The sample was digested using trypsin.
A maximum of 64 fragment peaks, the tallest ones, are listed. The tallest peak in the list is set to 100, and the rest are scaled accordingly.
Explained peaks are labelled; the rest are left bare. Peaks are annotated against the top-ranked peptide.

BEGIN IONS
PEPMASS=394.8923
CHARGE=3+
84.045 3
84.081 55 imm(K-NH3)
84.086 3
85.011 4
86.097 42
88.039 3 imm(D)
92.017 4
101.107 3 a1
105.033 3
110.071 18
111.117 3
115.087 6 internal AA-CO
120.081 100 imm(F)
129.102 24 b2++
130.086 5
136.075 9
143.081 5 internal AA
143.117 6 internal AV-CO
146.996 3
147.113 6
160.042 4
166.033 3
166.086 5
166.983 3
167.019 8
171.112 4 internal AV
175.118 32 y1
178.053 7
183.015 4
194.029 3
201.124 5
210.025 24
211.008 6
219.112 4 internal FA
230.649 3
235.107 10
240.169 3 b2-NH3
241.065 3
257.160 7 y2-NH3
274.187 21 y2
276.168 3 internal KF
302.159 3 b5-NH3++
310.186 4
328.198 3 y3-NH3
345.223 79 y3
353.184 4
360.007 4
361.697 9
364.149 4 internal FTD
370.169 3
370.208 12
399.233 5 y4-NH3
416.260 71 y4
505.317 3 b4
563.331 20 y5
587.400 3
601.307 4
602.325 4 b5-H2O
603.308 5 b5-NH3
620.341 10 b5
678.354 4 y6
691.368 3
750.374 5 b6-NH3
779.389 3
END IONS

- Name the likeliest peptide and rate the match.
  KKFTDFAAVR
Assignment confidence: high, 99%
Other candidates: none

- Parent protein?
  Phragmoplastin DRP1A (DRP1A, P42697), residues 95 to 104; number of other genes with the same peptide: 4.

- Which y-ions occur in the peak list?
  y1, y2, y3, y4, y5 and y6.

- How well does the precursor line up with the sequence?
  Theoretical m/z = 394.8925, thus error = -0.5 ppm.

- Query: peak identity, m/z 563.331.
  The ion observed at m/z 563.331 is y5. It represents the last 5 residues (FAAVR), charge 1+.